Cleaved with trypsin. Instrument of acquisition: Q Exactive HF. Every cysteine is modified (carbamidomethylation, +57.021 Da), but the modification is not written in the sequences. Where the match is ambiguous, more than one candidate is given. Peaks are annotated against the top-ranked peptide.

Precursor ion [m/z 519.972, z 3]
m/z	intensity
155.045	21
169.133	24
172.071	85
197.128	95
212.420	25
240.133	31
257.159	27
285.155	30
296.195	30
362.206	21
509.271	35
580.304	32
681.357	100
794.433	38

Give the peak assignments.
- y3, 362.206
- y4, 509.271
- y5, 580.304
- y6, 681.357
- y7, 794.433
- b2, 172.071
- b3, 285.155
- b2-NH3, 155.045
- a3, 257.159
- int PV-CO, 169.133
- int PV, 197.128
- int PVV, 296.195

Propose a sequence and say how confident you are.
GNIAPVVLLTAFSQK, confident

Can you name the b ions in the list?
b2 and b3.